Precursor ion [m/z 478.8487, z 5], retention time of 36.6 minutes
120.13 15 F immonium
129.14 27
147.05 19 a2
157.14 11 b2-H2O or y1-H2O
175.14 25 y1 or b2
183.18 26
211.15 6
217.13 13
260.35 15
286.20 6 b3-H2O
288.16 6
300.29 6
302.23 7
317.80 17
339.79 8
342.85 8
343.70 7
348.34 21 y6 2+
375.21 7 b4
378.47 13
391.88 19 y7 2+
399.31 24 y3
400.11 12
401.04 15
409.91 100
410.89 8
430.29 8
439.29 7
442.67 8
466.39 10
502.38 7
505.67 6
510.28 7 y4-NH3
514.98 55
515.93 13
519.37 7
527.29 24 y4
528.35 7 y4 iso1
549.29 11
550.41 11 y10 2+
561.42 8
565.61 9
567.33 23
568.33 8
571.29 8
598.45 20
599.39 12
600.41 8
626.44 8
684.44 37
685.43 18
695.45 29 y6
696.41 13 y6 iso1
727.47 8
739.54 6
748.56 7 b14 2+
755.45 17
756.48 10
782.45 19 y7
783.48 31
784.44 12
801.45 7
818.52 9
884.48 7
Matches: {"SSEAIKESSKFPFGISPAQSHR": "99%"}
PTMs: none
Molecular formula: C105H164N30O34
Calculated monoisotopic mass: 2389.2026 Da
Precursor error: +1.9 ppm
Matched intensity: 28%
Backbone bonds with an ion: 7 of 21
Protein's organism: Homo sapiens
Measured neutral mass: 2389.207 Da
Order not shown by the fragments: S1-A4, I5-P12, F13-G14, P17-A18, S20-R22

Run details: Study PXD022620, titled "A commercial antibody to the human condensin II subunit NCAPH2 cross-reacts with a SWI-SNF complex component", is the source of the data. Derived from Homo sapiens. Sample details: extract: on-bead tryptic digest of immunoprecipitate; method: Orbitrap Fusion. Proteins were cut into peptides with trypsin. Fragmentation by HCD. The fragment scans are low resolution (about ±0.5 m/z).